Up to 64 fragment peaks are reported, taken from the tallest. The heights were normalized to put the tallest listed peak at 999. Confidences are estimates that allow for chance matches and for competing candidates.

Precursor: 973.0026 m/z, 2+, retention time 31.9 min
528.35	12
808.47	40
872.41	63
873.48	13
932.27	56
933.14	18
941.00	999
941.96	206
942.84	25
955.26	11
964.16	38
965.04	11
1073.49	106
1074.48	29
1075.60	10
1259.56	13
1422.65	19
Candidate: [TMT6plex]-GLQTQNSDWYM[Oxidation]K[TMT6plex]
ID confidence: 90%
Mods: a TMT 6/10/11-plex tag on the N-terminus, oxidation on M11 and a TMT 6/10/11-plex tag on K12
Formula: C80[13C]8H135N19[15N]2O26S
Monoisotopic mass: 1943.9817 Da
Precursor error: +4.6 ppm
Share of listed intensity explained: 16%
Cleavages seen: 4 of 11
Measured neutral mass: 1943.991 Da
Labelled peaks: 528.35 b3; 872.41 y4; 873.48 y4 13C; 964.16 prec-H2O++; 1073.49 b8; 1259.56 b9; 1422.65 b10

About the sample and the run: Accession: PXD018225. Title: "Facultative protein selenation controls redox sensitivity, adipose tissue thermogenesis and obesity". The sample comes from Mus musculus. Protease for the digest: trypsin. Fragment spectra were generated by CID and measured on LTQ Orbitrap Velos. The fragment scans are low resolution (about ±0.5 m/z).